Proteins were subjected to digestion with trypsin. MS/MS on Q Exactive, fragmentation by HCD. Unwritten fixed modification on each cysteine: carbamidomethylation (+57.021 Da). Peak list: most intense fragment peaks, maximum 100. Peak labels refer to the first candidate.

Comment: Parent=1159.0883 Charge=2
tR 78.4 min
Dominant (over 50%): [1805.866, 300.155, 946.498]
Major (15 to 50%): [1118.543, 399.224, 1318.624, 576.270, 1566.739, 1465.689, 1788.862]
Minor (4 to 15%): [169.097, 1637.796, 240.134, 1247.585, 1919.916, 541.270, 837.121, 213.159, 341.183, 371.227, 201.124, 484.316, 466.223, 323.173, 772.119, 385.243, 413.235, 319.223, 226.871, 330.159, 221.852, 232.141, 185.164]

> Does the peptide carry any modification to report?
Nope.

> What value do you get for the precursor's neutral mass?
With 1.00728 as the proton mass, (m/z − 1.00728) × 2 = 2316.162 Da.

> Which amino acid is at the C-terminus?
Residue: arginine (R).

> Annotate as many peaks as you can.
232.141 y2, 576.270 y5, 946.498 y9, 1118.543 y11, 1247.585 y12, 1318.624 y13, 1465.689 y14, 1566.739 y15, 1805.866 y18, 300.155 b3, 399.224 b4, 371.227 a4, 169.097 internal PA, 185.164 internal LV-CO, 213.159 internal LV, 240.134 internal PAA, 341.183 internal PAAT

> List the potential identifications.
#1 ADLVLPAATFAEGDGTLVSQEGR, probability 99%

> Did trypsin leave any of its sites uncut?
Count: 0.